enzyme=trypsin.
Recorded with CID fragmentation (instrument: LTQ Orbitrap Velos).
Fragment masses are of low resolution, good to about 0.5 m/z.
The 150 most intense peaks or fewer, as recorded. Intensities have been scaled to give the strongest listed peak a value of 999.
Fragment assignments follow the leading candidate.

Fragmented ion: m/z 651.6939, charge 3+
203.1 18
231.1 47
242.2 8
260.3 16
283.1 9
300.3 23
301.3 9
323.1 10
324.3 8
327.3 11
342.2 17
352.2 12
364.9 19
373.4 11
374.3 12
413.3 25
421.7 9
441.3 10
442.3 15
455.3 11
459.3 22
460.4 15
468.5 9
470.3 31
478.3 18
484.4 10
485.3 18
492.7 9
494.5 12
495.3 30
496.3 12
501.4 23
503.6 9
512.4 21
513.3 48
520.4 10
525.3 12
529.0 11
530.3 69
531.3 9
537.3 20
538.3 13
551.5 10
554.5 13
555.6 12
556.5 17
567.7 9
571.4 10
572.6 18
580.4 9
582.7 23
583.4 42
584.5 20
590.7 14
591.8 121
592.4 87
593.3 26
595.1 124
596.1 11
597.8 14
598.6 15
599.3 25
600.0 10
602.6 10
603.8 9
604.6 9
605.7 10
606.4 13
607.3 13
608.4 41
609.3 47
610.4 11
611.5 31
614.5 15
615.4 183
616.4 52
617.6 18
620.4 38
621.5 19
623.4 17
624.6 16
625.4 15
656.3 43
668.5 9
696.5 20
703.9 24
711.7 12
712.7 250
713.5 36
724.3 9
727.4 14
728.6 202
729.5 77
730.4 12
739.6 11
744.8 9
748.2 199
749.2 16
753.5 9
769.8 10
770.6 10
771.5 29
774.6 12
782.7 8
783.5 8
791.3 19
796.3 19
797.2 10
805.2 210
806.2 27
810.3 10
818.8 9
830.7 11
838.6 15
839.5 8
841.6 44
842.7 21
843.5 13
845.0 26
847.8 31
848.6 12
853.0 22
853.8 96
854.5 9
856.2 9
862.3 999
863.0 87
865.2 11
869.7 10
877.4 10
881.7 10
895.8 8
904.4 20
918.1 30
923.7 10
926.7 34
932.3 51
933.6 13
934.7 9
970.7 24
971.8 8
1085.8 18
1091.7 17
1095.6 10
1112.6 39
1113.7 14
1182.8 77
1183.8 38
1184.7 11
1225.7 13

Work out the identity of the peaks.
y15(2+) at 862.3 | y12(2+) at 712.7 | y14(2+) at 805.2 | y6 at 728.6 | y13(2+) at 748.2 | y5 at 615.4 | y10(2+) at 591.8 | y15-17(2+) at 853.8 | y6 isotope at 729.5 | y10 at 1182.8 | b5 at 530.3 | y5 isotope at 616.4 | b5-17 at 513.3 | b2 at 231.1 | y7 at 841.6 | b10 at 1112.6 | y10 isotope at 1183.8 | y16(2+) at 926.7 | b7 at 771.5 | y8 at 970.7 | y4 at 501.4 | b4 at 459.3 | y7 isotope at 842.7 | b10 isotope at 1113.7 | b5 isotope at 531.3 | y8 isotope at 971.8

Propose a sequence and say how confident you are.
TENNAIKPDEILNQILK
Reliability: firm, 99%